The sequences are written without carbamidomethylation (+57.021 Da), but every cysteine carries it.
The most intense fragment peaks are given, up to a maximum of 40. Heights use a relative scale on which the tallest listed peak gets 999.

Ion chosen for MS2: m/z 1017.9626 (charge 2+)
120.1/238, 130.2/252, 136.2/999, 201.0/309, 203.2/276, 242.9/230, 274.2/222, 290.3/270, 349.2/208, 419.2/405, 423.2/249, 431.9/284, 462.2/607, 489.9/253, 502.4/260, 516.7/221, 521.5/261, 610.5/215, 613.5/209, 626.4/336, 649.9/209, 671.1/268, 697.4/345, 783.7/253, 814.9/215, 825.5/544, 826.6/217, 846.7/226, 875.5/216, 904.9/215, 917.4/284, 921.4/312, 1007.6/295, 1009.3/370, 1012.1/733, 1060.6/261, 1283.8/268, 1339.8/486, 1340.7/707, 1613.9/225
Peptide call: DSGYGSEGGSEAIEAYLTTK (confidence 0.90)
Modifications: none; Chemical formula: C86H131N21O36; Precursor mass error: +2.0 ppm; Cleavages seen: 6 of 19; Neutral mass: 2033.911 Da; Order not fixed by the main ion series: D1-S2, G3-Y4, G5-E7, S10-I13, E14-L17, T18-K20
Identified fragments: 349.2 -> y_3+; 825.5 -> y_7+; 613.5 -> y_11++; 1339.8 -> y_13+; 203.2 -> b_2+; 423.2 -> b_4+; 130.2 -> y_1-NH3+; 462.2 -> y_4+ or b_5-H2O+; 1009.3 -> prec-H2O++; 136.2 -> imm(Y); 826.6 -> y_7+ isotope

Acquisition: Organism of origin: Methylorubrum extorquens PA1. Experimental condition: strain: PA1; material: bacterial cells; setting: in planta (Arabidopsis thaliana phyllosphere). The digesting enzyme was trypsin. Run on Orbitrap Fusion, fragmented with HCD. Fragment tolerance: 0.5 m/z.